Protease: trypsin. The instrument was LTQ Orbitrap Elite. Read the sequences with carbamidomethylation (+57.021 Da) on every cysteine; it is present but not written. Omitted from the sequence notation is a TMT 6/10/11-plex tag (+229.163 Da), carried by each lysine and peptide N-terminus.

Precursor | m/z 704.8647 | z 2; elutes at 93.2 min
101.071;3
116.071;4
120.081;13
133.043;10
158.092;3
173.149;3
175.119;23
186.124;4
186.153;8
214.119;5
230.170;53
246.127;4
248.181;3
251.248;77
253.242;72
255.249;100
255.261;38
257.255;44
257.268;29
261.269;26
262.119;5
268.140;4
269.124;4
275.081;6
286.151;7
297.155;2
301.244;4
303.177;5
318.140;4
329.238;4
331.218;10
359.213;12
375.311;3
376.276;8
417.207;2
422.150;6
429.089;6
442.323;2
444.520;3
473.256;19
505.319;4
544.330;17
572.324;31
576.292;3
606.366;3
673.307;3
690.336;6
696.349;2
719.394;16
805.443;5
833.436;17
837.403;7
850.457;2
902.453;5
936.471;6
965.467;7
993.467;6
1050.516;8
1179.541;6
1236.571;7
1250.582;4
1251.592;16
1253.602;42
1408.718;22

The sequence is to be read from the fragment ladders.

The neutral mass is 1407.715 Da for the 2+ precursor at m/z 704.8647.

y series, C-terminal residue first, counted from water plus a proton (19.018):
y1 175.119: +156.101 = R
y2 303.177: +128.058 = Q
y4 576.292: +273.115 = tentatively C(+57.02) + L/I, or S + W, order unknown
y5 690.336: +114.044 = N
y6 837.403: +147.067 = F
y7 936.471: +99.068 = V
y8 1050.516: +114.045 = N
Last y ion to whole peptide (MH+): 358.21 = E with the terminal +229.16

Reading the b ions from the N-terminus, with a proton (1.007) as the start:
b1 359.213: +358.206 = E with the terminal +229.16
b2 473.256: +114.043 = N
b3 572.324: +99.068 = V
b4 719.394: +147.070 = F
b5 833.436: +114.042 = N
b6 993.467: +160.031 = C(+57.02)
Final b -> MH+ less water: 397.24 = an open gap

The complement of y 303.177 lies 113.09 from b 993.467: L/I

It matches ENVFNCIQR, which is 1407.713 Da by calculation. The mass differences alone cannot distinguish L from I.

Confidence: almost certain, 99%
Labelled peaks: 101.071 -> immonium Q | 120.081 -> immonium F | 133.043 -> immonium C(cam) | 158.092 -> y1-NH3 | 175.119 -> y1 | 230.170 -> intact tag | 286.151 -> y2-NH3 | 303.177 -> y2 | 331.218 -> a1 | 359.213 -> b1 | 422.150 -> internal FNC | 473.256 -> b2 | 544.330 -> a3 | 572.324 -> b3 | 576.292 -> y4 | 673.307 -> y5-NH3 | 690.336 -> y5 | 696.349 -> prec-NH3++ | 719.394 -> b4 | 805.443 -> a5 | 833.436 -> b5 | 837.403 -> y6 | 936.471 -> y7 | 965.467 -> a6 | 993.467 -> b6 | 1050.516 -> y8 | 1408.718 -> prec